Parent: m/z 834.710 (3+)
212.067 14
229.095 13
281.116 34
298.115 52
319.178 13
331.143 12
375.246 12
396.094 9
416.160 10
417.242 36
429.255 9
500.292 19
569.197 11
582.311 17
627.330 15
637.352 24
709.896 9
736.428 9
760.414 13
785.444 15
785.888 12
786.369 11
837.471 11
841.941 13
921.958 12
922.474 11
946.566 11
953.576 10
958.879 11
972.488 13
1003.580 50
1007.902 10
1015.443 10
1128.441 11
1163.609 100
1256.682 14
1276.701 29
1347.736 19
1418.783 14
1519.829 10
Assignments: 212.067 [b2-NH3] | 229.095 [b2] | 298.115 [b3-H3PO4] | 319.178 [y5 2+] | 331.143 [internal IC(cam)G] | 396.094 [b3] | 417.242 [y7 2+] | 429.255 [y3] | 500.292 [y4] | 582.311 [y10 2+] | 637.352 [y5] | 709.896 [y13 2+] | 736.428 [y6] | 760.414 [y14 2+] | 841.941 [y15 2+] | 921.958 [y16 2+] | 946.566 [y8] | 972.488 [y17 2+] | 1003.580 [y9] | 1128.441 [b10-H3PO4] | 1163.609 [y10] | 1276.701 [y11] | 1347.736 [y12] | 1418.783 [y13] | 1519.829 [y14]
Plausible peptides:
1) NNS(ph)YTC(cam)YTAAIC(cam)GLPVHATFR(+6), probability 99%
Chemical formula: C99[13C]6H159N30O35PS2
Calculated mass: 2501.0964 Da
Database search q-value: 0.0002
Species: Homo sapiens
Stretches of unproven order: T19-R21

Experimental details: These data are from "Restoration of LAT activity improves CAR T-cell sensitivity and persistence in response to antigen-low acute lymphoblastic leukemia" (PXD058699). Species of origin: Homo sapiens. Experimental condition: strain: Jurkat (CD22BBz CAR clone) co-incubated with NALM6; material: cells; time: 15 min co-incubation; extract: phosphopeptides (TiO2 and Fe-NTA enrichment); fraction: high pH fraction 11. Enzymatic digestion was performed using trypsin. Instrument: Q Exactive HF-X (fragmentation by HCD).